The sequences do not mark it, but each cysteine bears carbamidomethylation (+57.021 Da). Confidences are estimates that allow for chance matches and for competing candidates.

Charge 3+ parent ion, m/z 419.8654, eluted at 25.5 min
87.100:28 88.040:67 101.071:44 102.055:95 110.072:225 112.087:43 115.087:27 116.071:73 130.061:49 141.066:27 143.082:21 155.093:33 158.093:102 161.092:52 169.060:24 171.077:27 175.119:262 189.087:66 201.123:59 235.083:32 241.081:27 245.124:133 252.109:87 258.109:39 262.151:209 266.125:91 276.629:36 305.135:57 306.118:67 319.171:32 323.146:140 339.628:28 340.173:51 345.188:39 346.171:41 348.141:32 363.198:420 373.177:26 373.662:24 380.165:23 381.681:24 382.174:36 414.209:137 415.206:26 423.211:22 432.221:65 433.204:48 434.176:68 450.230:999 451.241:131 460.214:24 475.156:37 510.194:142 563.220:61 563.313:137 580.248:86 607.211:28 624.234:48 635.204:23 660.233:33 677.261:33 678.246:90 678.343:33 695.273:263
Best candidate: ANHQEDLSTSR
Confidence in the match: 99%
PTMs: none
Molecular formula: C49H80N18O21
Theoretical neutral mass: 1256.5745 Da
Precursor error: -0.1 ppm
Share of listed intensity explained: 81%
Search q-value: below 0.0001
Species: Danio rerio
Precursor neutral mass: 1256.574 Da
Order not shown by the fragments: A1-H3, Q4-E5
Peaks accounted for: 175.119 [y1]; 262.151 [y2]; 363.198 [y3]; 450.230 [y4]; 563.313 [y5]; 678.343 [y6]; 323.146 [b3]; 580.248 [b5]; 695.273 [b6]; 348.141 [b6(2+)]; 245.124 [y2-17]; 345.188 [y3-18]; 346.171 [y3-17]; 432.221 [y4-18]; 433.204 [y4-17]; 169.060 [b2-17]; 305.135 [b3-18]; 306.118 [b3-17]; 434.176 [b4-17]; 563.220 [b5-17]; 677.261 [b6-18]; 678.246 [b6-17]; 339.628 [b6-17(2+)]; 158.093 [a2]; 161.092 [internal-ST-28]; 171.077 [internal-ST-18]; 189.087 [internal-ST]; 201.123 [internal-LS]; 252.109 [internal-NH]; 258.109 [internal-QE]; 266.125 [internal-HQ]; 380.165 [internal-NHQ]; 510.194 [internal-HQED]; 88.040 [immonium D]; 101.071 [immonium Q]; 102.055 [immonium E]; 110.072 [immonium H]; 112.087 [immonium R-17]

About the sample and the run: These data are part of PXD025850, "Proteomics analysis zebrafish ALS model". Sample from Danio rerio. Conditions of this sample: material: whole larvae; time: 6 days post fertilization. The proteins had been digested by trypsin. Recorded on Q Exactive.